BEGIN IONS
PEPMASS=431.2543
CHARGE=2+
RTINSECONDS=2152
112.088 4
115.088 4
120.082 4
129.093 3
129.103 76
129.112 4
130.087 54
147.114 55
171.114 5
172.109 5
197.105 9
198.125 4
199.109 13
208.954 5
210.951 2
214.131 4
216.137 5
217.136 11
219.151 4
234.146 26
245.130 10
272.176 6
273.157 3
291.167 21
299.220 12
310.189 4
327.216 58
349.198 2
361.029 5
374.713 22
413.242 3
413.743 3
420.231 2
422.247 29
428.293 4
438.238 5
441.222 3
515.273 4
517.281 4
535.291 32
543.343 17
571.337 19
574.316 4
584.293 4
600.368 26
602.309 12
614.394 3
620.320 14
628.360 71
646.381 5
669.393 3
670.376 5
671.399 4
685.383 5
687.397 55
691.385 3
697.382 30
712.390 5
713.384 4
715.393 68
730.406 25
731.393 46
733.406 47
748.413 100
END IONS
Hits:
  IGRPFGSK, 99%
Modified residues: none
Explained intensity: 82%
Source protein: tRNA (adenine(58)-N(1))-methyltransferase catalytic subunit TRMT61A (TRMT61A, Q96FX7)
Position in protein: 50-57
Neutral mass: 860.494 Da
Labelled peaks: 147.114 y1, 234.146 y2, 291.167 y3, 438.238 y4, 535.291 y5, 748.413 y7, 374.713 y7^2, 171.114 b2, 327.216 b3, 571.337 b5, 628.360 b6, 715.393 b7, 129.103 y1-H2O, 130.087 y1-NH3, 216.137 y2-H2O, 273.157 y3-H2O, 420.231 y4-H2O, 517.281 y5-H2O, 730.406 y7-H2O, 731.393 y7-NH3, 310.189 b3-NH3, 697.382 b7-H2O, 349.198 b7-H2O^2, 299.220 a3, 543.343 a5, 600.368 a6, 687.397 a7, 422.247 prec-H2O^2, 214.131 int. GR, 217.136 int. PF-CO, 245.130 int. PF, 112.088 R-NH3 immonium, 120.082 F immonium

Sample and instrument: Sample from Homo sapiens. Fragmented by HCD.